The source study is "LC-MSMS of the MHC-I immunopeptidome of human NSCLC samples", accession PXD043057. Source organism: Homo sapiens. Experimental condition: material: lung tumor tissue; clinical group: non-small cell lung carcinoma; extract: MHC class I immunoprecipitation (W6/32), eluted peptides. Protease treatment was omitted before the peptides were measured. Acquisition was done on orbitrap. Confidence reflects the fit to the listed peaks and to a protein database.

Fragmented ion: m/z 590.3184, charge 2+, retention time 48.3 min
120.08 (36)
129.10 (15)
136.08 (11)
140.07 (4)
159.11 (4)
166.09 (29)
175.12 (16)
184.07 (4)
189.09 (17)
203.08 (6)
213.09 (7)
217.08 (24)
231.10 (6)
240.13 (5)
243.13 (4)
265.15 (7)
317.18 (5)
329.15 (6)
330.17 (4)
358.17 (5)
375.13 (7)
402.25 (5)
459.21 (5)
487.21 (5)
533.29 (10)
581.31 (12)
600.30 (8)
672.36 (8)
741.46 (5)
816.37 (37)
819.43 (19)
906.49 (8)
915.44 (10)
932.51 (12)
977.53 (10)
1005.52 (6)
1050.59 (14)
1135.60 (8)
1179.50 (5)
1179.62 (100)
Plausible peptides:
1. ETLFRMGVAR (prob. 99%)
Modified residues: none
Molecular formula: C51H86N16O14S
Monoisotopic mass: 1178.6230 Da
Explained intensity: 32%
Protein: Transmembrane protein 135 (TMEM135, Q86UB9)
Position in protein: 135-144
Organism: Homo sapiens
Observed mass: 1178.622 Da
Order taken from the database: L3-R5, G7-A9
Assignments:
- F immonium, 120.08
- y7-NH3, 819.43
- y1, 175.12
- y9, 1050.59
- y8-NH3, 932.51
- precursor-H2O++, 581.31
- y5, 533.29
- a9, 977.53
- y6-NH3, 672.36
- b2-H2O, 213.09
- b9, 1005.52
- b2, 231.10
- y4, 402.25